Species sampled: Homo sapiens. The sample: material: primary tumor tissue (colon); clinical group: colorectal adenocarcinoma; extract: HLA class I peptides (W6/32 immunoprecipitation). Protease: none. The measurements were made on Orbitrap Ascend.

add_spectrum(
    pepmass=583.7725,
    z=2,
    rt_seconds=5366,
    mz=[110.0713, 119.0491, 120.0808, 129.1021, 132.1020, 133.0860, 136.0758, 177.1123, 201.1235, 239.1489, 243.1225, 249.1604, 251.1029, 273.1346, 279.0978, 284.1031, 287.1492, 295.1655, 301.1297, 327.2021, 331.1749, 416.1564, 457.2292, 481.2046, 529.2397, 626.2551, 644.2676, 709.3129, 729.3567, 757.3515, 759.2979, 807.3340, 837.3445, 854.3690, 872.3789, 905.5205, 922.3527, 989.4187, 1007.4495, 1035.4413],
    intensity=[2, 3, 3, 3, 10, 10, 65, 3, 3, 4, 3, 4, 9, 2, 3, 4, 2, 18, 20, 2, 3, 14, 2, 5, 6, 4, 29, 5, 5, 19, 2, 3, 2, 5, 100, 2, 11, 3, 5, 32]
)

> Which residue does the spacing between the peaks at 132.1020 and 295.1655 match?
Subtraction gives 163.0635, which matches the residue mass of tyrosine (Y) (163.0633).

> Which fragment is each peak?
imm H = 110.0713, y(1) = 132.1020, imm Y = 136.0758, internal DY-CO = 251.1029, a(2) = 273.1346, internal DY = 279.0978, y(2) = 295.1655, b(2) = 301.1297, b(3) = 416.1564, internal DLDI = 457.2292, internal HDLD = 481.2046, b(4) = 529.2397, b(5)-H2O = 626.2551, b(5) = 644.2676, a(6) = 729.3567, b(6) = 757.3515, b(7)-H2O = 854.3690, b(7) = 872.3789, a(8) = 1007.4495, b(8) = 1035.4413

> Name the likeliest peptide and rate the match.
YHDLDIDYI - 0.99